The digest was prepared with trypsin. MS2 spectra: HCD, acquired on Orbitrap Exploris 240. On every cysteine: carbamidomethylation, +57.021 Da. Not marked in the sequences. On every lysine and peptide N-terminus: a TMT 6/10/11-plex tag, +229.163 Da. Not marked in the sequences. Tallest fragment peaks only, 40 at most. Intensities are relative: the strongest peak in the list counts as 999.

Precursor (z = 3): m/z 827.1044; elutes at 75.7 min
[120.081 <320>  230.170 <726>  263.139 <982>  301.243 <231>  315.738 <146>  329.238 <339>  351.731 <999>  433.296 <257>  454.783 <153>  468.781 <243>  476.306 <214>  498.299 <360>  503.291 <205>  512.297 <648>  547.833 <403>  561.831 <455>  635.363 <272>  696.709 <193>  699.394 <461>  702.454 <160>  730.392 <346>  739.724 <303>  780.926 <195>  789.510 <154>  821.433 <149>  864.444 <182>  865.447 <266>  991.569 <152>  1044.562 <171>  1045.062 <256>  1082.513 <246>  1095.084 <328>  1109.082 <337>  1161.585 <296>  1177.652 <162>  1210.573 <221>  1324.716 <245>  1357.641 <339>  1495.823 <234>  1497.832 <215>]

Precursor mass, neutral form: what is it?
The neutral mass is 2478.291 Da, from (m/z − 1.00728) × 3.

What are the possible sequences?
KDFSSVFQYLREEEPF
ID confidence: almost certain

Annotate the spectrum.
b_2^2+ 351.731, y_2 263.139, whole tag 230.170, b_5^2+ 512.297, b_8^2+ 699.394, b_6^2+ 561.831, y_10 1357.641, b_14^2+ 1109.082, imm. F 120.081, b_7^2+ 635.363, b_13^2+ iso1 1045.062, y_8 1082.513, b_4^2+ 468.781, y_9 1210.573, b_5-18^2+ 503.291, b_9^2+ 780.926, b_13^2+ 1044.562, b_2 702.454

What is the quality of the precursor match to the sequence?
Calculated m/z 827.1018 implies an error of +3.1 ppm.

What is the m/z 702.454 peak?
The peak at m/z 702.454 is b_2: the first 2 residues (KD), charge 1+.

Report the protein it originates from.
3-hydroxyisobutyrate dehydrogenase, mitochondrial (Hibadh, Q99L13), residues 320 to 335.

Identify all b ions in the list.
b2, b4, b5, b6, b7, b8, b9, b13 and b14.